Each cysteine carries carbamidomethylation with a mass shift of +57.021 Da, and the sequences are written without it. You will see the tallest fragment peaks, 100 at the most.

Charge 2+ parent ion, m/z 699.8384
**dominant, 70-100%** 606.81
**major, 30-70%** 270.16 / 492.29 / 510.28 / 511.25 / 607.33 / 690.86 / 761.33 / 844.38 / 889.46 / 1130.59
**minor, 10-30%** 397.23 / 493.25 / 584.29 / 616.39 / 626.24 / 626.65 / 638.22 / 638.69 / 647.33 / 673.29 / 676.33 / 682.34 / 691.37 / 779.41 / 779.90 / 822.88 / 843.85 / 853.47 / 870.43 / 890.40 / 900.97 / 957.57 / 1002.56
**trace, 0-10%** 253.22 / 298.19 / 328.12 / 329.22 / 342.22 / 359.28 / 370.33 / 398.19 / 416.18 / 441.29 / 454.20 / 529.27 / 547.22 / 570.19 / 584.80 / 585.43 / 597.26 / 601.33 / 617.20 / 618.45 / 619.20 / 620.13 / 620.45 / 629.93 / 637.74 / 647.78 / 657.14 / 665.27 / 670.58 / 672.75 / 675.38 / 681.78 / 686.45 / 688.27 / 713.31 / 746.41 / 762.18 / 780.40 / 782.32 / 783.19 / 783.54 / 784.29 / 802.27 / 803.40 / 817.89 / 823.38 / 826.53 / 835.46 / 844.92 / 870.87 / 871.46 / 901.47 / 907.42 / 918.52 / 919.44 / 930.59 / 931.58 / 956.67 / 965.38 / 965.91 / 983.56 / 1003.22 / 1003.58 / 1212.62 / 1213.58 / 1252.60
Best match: ADPLISEYYEAK
Confidence: 0.99
Alternative assignments: none
Formula: C64H95N13O22 | Calculated monoisotopic mass: 1397.6715 Da | Mass error: -6.6 ppm | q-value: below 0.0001 | Source protein: phosphoenolpyruvate carboxylase (AB1Y20_013305, A0AB34IN59) | Residues: 834-845 | Species: Prymnesium parvum | Precursor neutral mass: 1397.662 Da
Explained peaks: {"673.29": "y5", "802.27": "y6", "889.46": "y7", "1002.56": "y8", "1212.62": "y10", "606.81": "y10^2+", "397.23": "b4", "597.26": "b6", "1252.60": "b11", "329.22": "y3-H2O", "492.29": "b5-H2O", "510.28": "y4 or b5", "690.86": "prec-H2O^2+", "803.40": "y6 isotope", "890.40": "y7 isotope", "1213.58": "y10 isotope"}

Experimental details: Material from Prymnesium parvum was analysed. Conditions of this sample: strain: 12B1; material: lyophilized cell pellet; extract: tryptic peptides (urea/SDS lysate). The digestion used trypsin. Spectra were recorded on Orbitrap Fusion using CID fragmentation. Fragment masses are of low resolution, good to about 0.5 m/z.